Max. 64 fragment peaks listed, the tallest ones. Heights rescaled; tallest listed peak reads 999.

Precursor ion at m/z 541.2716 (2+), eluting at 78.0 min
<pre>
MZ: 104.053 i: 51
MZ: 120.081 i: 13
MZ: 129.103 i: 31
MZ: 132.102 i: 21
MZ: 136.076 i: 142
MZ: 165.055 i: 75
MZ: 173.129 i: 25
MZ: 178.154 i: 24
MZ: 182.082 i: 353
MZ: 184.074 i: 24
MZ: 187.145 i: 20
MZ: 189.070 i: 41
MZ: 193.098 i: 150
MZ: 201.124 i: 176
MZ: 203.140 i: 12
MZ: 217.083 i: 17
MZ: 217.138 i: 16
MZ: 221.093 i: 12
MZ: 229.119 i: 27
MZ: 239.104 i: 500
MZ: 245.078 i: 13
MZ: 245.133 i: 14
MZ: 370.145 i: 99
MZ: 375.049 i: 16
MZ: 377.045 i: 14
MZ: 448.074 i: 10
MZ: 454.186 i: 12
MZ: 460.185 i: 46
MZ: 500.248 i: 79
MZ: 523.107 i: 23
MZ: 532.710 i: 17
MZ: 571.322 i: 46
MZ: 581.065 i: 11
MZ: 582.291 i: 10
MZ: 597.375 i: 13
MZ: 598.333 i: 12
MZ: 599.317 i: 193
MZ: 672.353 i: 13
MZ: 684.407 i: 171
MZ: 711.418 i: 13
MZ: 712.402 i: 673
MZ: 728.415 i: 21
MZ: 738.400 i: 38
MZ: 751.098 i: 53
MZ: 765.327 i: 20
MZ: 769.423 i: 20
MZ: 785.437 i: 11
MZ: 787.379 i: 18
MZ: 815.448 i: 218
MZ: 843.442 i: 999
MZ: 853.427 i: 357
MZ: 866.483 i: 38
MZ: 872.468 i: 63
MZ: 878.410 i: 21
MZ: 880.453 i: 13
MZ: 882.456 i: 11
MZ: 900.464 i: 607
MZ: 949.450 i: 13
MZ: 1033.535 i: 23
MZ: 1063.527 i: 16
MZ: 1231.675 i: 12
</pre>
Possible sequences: {"DLDRVLMGY": "secure, 99%"}
Formula: C47H76N12O15S | Matched intensity: 84% | Cleavages seen: 7 of 8 | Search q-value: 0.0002 | From protein: Nischarin (NISCH, Q9Y2I1) | Protein positions: 1415-1423 | Taxon: Homo sapiens | Precursor neutral mass: 1080.529 Da | Stretches of unproven order: D1-L2
Fragment matches: 843.442 -> b7; 712.402 -> b6; 900.464 -> b8; 239.104 -> y2; 853.427 -> y7; 182.082 -> y1; 815.448 -> a7; 599.317 -> b5; 201.124 -> a2; 684.407 -> a6; 136.076 -> Imm-Y; 370.145 -> y3; 500.248 -> b4; 872.468 -> a8; 104.053 -> Imm-M; 571.322 -> a5; 189.070 -> internal-MG; 738.400 -> y6; 229.119 -> b2; 217.138 -> internal-LM-CO; 245.133 -> internal-LM; 221.093 -> y2-H2O; 882.456 -> b8-H2O

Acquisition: Sample: Homo sapiens. Recorded for this sample: strain: HCT116; material: colon cancer cells. Peptides analyzed as is, no protease digest. Instrument | Orbitrap Fusion Lumos.